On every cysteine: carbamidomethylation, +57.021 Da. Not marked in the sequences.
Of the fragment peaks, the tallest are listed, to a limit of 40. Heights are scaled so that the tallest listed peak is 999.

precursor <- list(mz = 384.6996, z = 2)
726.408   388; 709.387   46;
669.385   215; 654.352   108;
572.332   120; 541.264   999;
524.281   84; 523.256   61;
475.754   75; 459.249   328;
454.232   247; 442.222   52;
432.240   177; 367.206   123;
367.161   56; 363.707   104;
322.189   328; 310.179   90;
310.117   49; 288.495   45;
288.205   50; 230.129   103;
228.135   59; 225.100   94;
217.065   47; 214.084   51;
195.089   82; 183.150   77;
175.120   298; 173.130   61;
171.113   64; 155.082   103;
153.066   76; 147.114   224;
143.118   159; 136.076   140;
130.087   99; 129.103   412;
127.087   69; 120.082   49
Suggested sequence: GGLSSGYK (prob. 50%); alternatively GGISSGYK (prob. 50%)
The I/L forms fit the peaks equally well.
Fragment matches (best match): y5 = 541.264, y1-18 = 129.103, y4 = 454.232, y1 = 147.114, immonium Y = 136.076, y3 = 367.206, y6 = 654.352, y1-17 = 130.087, y2 = 310.179, y5-18 = 523.256, b3 = 228.135

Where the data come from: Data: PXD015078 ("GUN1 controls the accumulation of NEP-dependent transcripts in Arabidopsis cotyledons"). The sample derives from Arabidopsis thaliana. Recorded for this sample: strain: Col-0; genotype: wild type; material: seedlings (cotyledons); treatment: lincomycin; time: 6 days after sowing; extract: soluble protein fraction. Proteolysis was carried out with trypsin. Instrument: Q Exactive.